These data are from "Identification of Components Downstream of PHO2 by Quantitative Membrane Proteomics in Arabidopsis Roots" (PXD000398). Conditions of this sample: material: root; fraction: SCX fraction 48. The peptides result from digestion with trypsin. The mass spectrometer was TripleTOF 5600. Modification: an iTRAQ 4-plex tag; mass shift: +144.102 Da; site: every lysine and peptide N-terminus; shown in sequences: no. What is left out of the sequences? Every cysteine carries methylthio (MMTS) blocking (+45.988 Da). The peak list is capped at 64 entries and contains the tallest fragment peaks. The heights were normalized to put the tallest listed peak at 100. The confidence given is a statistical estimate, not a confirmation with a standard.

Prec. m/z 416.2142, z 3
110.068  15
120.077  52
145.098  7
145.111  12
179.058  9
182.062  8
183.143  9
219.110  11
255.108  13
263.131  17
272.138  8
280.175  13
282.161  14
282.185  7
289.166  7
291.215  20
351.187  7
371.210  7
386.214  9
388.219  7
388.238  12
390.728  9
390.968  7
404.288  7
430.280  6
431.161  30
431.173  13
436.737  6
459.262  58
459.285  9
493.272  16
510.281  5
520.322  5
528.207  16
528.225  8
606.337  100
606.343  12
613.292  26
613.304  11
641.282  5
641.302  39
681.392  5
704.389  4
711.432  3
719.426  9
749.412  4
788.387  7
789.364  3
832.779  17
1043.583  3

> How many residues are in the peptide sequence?
9 amino acid residues.

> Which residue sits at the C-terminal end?
It is arginine (R).

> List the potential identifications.
HCPIFAVNR, probability 99%

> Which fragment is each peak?
606.337 = y5, 459.262 = y4, 641.302 = b4, 431.161 = b2, 110.068 = imm(H), 145.111 = cleaved tag, 388.238 = y3, 719.426 = y6, 528.225 = b3, 272.138 = y2-17, 289.166 = y2, 371.210 = y3-17, 788.387 = b5